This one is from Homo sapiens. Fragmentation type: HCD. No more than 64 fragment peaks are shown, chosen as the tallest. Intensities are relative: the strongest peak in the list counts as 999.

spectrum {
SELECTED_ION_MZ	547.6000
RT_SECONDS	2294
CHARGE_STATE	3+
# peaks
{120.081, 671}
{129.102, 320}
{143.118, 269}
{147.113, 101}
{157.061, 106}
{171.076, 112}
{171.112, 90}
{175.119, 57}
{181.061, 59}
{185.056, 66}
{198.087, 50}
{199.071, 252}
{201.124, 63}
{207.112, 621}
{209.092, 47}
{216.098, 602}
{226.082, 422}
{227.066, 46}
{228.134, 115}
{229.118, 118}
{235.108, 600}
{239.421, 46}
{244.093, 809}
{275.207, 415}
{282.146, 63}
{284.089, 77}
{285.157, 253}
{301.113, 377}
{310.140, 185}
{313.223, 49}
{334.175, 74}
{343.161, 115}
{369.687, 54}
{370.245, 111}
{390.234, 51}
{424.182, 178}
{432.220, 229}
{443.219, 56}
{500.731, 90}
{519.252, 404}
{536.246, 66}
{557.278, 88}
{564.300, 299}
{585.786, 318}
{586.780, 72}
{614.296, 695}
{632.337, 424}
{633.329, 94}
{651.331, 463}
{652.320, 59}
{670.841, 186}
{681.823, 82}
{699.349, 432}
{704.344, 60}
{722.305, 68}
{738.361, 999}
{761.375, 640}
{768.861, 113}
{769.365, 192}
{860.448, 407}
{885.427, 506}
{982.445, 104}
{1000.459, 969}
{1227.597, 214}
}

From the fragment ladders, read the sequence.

With a charge of 3+, the precursor at m/z 547.6000 amounts to 1639.778 Da as a neutral molecule.

y ladder, read from the C-terminal end, beginning with water plus a proton (19.018):
y1 147.113: +128.095 = K
y2 275.207: +128.094 = K
y3 390.234: +115.027 = D
y5 564.300: +174.066 = tentatively S + S
y6 651.331: +87.031 = S
y7 738.361: +87.030 = S
y8 885.427: +147.066 = F
y9 1000.459: +115.032 = D
From the end of the y ladder to the whole peptide (MH+): 640.33 = a gap, left open

b series, N-terminal end first, starting from the mass of a proton (1.007):
b2 244.093: +243.086 = a gap that could be D + Q, or E + N, or G + W
b3 301.113: +57.020 = G

Joining the ladders at b 301.113 and y 1000.459: 340.22 = a gap, left open

The steps fix (243.086 Da)G(340.22 Da)DFSS(174.066 Da)DKK, where a mass stands for residues that they leave open.

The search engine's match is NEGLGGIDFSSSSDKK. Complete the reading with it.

The gap of 243.086 is NE, calculated 243.086.
The gap of 340.22 is LGGI, calculated 340.211.
The gap of 174.066 is SS, calculated 174.064.
Peptide mass: 1639.769 Da (calculated).

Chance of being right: 90%
Annotated peaks: 120.081 immonium F; 129.102 y1-H2O; 143.118 internal GL-CO; 147.113 y1; 171.112 internal GL; 201.124 internal ID-CO; 207.112 internal FS-CO; 216.098 a2; 226.082 b2-H2O; 227.066 b2-NH3; 228.134 internal GLG; 229.118 internal ID; 235.108 internal FS; 244.093 b2; 275.207 y2; 284.089 b3-NH3; 285.157 internal GLGG; 301.113 b3; 343.161 internal GGID; 369.687 y7 2+; 390.234 y3; 443.219 y8 2+; 500.731 y9 2+; 557.278 y10 2+; 564.300 y5; 585.786 y11 2+; 614.296 y12 2+; 651.331 y6; 670.841 y13 2+; 699.349 y14 2+; 738.361 y7; 885.427 y8; 982.445 y9-H2O; 1000.459 y9